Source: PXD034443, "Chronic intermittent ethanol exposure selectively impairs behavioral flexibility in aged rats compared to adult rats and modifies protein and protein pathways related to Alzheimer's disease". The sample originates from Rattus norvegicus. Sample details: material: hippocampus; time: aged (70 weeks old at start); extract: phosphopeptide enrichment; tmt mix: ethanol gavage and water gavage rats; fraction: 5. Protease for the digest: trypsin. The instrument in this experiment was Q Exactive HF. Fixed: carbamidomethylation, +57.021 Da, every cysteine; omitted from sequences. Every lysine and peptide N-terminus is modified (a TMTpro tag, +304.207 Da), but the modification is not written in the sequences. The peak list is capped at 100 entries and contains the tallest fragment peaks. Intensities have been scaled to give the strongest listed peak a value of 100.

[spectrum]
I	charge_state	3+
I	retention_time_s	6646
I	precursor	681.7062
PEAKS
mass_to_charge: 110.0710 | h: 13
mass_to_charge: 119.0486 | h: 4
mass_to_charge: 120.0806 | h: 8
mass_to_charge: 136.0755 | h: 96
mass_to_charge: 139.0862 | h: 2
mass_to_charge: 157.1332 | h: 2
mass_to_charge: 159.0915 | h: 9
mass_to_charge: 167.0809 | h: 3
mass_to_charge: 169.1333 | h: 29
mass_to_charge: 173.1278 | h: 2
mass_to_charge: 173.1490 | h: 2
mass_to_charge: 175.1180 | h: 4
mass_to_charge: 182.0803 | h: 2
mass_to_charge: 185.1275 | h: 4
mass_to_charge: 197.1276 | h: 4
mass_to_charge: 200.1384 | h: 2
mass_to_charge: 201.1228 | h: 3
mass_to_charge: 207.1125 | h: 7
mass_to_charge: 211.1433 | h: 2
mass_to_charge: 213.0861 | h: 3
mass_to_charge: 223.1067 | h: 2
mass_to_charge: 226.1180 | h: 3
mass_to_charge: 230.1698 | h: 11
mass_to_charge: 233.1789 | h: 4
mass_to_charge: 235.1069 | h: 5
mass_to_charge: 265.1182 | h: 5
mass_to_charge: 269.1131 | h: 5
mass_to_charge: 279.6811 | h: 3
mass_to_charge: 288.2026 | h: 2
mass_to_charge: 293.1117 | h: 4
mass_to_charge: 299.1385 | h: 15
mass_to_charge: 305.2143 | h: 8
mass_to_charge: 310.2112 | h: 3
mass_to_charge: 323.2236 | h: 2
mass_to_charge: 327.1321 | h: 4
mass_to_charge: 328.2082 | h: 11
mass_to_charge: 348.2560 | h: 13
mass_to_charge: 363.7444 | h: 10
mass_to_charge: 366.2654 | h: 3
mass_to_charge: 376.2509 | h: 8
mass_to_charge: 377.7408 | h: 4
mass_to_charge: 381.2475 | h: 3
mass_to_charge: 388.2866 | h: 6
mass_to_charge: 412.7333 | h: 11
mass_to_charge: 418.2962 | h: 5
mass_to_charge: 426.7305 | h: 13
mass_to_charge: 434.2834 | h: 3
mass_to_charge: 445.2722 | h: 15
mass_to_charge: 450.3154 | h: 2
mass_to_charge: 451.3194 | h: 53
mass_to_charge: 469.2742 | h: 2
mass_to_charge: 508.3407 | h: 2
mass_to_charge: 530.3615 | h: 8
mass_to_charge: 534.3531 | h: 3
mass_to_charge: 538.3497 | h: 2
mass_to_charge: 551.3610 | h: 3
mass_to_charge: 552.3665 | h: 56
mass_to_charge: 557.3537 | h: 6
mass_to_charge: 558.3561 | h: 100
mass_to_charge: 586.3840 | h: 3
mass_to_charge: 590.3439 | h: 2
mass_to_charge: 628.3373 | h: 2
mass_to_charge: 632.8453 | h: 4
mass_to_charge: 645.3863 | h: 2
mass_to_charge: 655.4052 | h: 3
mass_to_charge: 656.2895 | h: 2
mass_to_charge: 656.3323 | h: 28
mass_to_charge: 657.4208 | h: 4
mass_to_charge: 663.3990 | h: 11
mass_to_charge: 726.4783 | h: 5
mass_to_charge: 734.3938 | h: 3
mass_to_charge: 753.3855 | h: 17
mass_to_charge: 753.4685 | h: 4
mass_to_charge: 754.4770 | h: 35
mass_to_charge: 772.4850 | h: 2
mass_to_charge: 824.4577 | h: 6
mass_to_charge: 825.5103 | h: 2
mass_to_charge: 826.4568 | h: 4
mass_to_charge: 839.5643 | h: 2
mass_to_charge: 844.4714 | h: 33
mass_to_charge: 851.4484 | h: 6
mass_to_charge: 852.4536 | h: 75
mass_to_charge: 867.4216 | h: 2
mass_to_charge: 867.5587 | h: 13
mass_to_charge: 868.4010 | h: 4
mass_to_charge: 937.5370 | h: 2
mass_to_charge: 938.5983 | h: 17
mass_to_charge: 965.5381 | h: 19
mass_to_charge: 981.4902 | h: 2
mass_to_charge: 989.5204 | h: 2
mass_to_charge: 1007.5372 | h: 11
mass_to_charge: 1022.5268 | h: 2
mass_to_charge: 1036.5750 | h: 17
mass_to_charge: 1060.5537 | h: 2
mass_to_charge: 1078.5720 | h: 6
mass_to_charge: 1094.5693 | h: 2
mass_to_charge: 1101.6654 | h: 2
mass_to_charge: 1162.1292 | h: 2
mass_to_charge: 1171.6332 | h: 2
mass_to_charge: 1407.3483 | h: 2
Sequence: AS[Phospho]IPVIAYYETK
Reliability: 99%
Also possible: none in contention
Molecular formula: C80[13C]14H150N15[15N]4O28P
Theoretical neutral mass: 2042.0986 Da
Share of listed intensity explained: 76%
Bonds covered: 9 of 11
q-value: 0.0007
Protein match: Adenylate kinase 5 (Ak5, A0A8I6GL77)
Species: Rattus norvegicus
Neutral mass: 2042.097 Da
Residues whose order the peaks leave open: S2-I3, Y9-E10
Assignments: 136.0755 is imm Y | 157.1332 is int(IA-28) | 169.1333 is int(PV-28) | 185.1275 is int(IA) | 197.1276 is int(PV) | 207.1125 is int(AY-28) | 211.1433 is int(IP) | 235.1069 is int(AY) | 265.1182 is int(YE-28) | 293.1117 is int(YE) | 299.1385 is int(YY-28) | 305.2143 is whole tag | 310.2112 is int(IPV) | 327.1321 is int(YY) | 348.2560 is a1 | 376.2509 is b1 | 381.2475 is int(PVIA) | 445.2722 is b2-98 | 451.3194 is y1 | 534.3531 is y2-18 | 552.3665 is y2 | 558.3561 is b3-98 | 628.3373 is a3 | 655.4052 is b4-98 | 656.3323 is b3 | 663.3990 is y3-18 | 753.3855 is b4 | 754.4770 is b5-98 | 824.4577 is a5 | 826.4568 is y4-18 | 844.4714 is y4 | 852.4536 is b5 | 867.5587 is b6-98 | 937.5370 is a6 | 938.5983 is b7-98 | 965.5381 is b6 | 989.5204 is y5-18 | 1007.5372 is y5 | 1036.5750 is b7 | 1060.5537 is y6-18 | 1078.5720 is y6 | 1101.6654 is b8-98